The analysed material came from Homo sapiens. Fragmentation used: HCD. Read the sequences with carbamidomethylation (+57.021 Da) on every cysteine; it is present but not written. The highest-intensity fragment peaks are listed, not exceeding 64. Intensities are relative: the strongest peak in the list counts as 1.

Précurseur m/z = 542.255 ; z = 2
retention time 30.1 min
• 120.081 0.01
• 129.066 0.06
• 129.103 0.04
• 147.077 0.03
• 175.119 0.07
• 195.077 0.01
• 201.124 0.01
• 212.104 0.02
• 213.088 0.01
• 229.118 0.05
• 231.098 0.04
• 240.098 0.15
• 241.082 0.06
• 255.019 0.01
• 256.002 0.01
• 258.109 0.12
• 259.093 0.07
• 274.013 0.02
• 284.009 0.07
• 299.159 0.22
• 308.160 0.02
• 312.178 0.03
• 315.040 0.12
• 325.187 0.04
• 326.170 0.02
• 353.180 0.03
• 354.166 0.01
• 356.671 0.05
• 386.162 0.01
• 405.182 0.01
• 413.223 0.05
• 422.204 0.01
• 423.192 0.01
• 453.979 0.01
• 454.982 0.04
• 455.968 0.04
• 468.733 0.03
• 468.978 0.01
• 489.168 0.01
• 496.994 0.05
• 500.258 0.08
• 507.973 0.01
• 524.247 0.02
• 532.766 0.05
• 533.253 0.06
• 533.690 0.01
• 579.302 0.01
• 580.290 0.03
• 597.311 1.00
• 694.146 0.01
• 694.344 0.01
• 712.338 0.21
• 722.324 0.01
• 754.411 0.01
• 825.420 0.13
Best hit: EQ[Deamidated]IDPSTHR
Match confidence: weak, 60%
Close rivals: EQIDPSTHR as its M+1 isotope (very weak, 35%)
The 1 Da shift has two readings: isotope or deamidation.
Protein: Protein canopy homolog 2 (CNPY2, Q9Y2B0)
Residues: 94-102
Peak labels, taking the likeliest candidate:
m/z 175.119: y1
m/z 201.124: int(ID-CO)
m/z 213.088: int(DP)
m/z 229.118: int(ID)
m/z 231.098: a2
m/z 241.082: b2-H2O
m/z 259.093: b2
m/z 299.159: y5++
m/z 312.178: y2
m/z 326.170: int(IDP)
m/z 354.166: b3-H2O
m/z 356.671: y6++
m/z 413.223: y3
m/z 468.733: y8-H2O++
m/z 500.258: y4
m/z 533.253: precursor-H2O++
m/z 579.302: y5-H2O
m/z 580.290: y5-NH3
m/z 597.311: y5
m/z 712.338: y6
m/z 825.420: y7